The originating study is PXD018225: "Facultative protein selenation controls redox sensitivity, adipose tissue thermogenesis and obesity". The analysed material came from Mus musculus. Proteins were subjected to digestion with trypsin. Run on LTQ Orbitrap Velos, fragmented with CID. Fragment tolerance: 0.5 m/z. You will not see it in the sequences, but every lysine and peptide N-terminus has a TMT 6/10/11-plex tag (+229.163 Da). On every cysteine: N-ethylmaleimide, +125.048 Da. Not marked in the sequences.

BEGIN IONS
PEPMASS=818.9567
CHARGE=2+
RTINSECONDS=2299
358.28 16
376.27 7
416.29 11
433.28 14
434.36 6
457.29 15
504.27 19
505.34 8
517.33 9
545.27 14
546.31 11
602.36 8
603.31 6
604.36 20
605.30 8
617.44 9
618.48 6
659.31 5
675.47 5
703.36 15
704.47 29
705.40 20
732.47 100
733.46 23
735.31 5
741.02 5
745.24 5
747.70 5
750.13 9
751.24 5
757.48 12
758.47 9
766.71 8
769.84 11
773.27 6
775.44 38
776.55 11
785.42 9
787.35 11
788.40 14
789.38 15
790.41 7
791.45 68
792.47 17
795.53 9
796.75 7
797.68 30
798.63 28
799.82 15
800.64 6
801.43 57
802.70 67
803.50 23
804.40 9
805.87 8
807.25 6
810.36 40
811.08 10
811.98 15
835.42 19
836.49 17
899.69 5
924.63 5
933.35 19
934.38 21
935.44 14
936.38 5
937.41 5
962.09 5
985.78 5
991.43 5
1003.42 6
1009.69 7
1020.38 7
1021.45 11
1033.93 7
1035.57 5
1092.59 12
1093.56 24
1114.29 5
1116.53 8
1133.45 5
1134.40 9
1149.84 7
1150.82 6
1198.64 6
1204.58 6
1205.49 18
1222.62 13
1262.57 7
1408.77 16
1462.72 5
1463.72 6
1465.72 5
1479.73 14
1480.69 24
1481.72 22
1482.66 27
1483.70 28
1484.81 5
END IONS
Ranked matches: {"GEEGTVMSLAGK": "99%"}
Calculated mass: 1635.8908 Da; Bond coverage: 9 of 11; Residues the ladder does not order: G1-E3
Fragment matches: 810.36 -> precursor-H2O^2; 704.47 -> y5; 934.38 -> y7; 933.35 -> b7; 835.42 -> y6; 504.27 -> y3; 358.28 -> y1-H2O; 703.36 -> b5; 433.28 -> y2; 545.27 -> b3; 935.44 -> y7 isotope; 1092.59 -> y9; 416.29 -> b2 or y2-NH3; 617.44 -> y4; 517.33 -> a3; 505.34 -> y3 isotope; 1020.38 -> b8; 376.27 -> y1; 1133.45 -> b9; 1035.57 -> y8